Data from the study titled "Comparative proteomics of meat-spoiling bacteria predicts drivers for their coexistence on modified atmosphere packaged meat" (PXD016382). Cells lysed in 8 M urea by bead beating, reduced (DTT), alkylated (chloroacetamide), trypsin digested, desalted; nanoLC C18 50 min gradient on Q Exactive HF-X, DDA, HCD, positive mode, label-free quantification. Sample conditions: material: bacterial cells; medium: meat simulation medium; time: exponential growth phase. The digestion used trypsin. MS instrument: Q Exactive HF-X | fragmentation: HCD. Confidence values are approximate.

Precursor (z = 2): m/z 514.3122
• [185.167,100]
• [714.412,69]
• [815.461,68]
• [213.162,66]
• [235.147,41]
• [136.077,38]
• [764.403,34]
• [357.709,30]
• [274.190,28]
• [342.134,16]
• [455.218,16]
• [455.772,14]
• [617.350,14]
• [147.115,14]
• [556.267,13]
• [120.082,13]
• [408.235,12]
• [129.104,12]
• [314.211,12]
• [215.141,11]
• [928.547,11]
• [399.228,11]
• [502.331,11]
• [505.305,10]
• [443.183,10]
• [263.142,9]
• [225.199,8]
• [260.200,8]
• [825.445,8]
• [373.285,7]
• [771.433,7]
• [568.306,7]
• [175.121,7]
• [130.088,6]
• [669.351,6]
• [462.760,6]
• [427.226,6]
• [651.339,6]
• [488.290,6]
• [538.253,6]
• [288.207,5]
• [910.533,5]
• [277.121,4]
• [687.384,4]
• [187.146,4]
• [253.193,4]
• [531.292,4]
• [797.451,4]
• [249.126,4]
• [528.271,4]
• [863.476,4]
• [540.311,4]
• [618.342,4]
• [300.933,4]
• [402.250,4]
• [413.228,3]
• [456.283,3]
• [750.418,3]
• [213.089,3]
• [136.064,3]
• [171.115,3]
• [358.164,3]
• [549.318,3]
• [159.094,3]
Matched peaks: 129.104 (y1-H2O); 130.088 (y1-NH3); 147.115 (y1); 185.167 (a2); 187.146 (internal LT-CO); 213.089 (internal PD); 213.162 (b2); 215.141 (internal LT); 260.200 (y2); 314.211 (b3); 342.134 (internal PDE); 357.709 (y6^2+); 358.164 (internal DEI); 373.285 (y3); 399.228 (y7-H2O^2+); 408.235 (y7^2+); 427.226 (internal LTPD); 443.183 (internal TPDE); 455.218 (internal PDEI); 455.772 (y8-H2O^2+); 502.331 (y4); 505.305 (p-H2O^2+); 568.306 (internal PDEIL); 714.412 (y6); 750.418 (b7-H2O); 797.451 (y7-H2O); 815.461 (y7); 910.533 (y8-H2O); 928.547 (y8)
Top candidate: VLTPDEILK - near certain, 99%
Modified residues: none
Chemical formula: C47H82N10O15
Monoisotopic mass: 1026.5961 Da
Mass error: +13.4 ppm
Share of listed intensity explained: 63%
Bonds covered: 7 of 8
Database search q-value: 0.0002
Order not fixed by the main ion series: P4-D5